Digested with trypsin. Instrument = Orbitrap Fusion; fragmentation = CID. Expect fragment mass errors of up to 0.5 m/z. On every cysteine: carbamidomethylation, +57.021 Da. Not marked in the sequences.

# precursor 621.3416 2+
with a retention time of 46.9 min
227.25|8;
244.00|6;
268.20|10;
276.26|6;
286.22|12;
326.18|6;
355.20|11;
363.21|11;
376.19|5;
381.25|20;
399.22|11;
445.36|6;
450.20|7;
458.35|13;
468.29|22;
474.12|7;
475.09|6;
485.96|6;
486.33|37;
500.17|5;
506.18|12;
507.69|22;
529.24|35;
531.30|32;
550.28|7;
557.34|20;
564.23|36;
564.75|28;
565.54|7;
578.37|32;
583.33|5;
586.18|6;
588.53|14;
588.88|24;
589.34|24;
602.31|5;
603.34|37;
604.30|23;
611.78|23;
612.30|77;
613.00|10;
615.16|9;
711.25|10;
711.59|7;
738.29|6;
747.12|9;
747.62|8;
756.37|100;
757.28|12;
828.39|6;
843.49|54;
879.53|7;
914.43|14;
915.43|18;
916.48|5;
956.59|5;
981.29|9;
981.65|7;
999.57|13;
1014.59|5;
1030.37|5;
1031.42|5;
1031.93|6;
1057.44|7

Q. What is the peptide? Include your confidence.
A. AITLSPQPASTR
Confidence: firm, 99%

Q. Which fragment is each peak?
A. 276.26 [y2], 363.21 [y3], 531.30 [y5], 756.37 [y7], 843.49 [y8], 956.59 [y9], 529.24 [y10^2], 286.22 [b3], 399.22 [b4], 486.33 [b5], 583.33 [b6], 879.53 [b9], 268.20 [b3-H2O], 381.25 [b4-H2O], 468.29 [b5-H2O], 458.35 [a5], 612.30 [prec-H2O^2], 757.28 [y7 13C]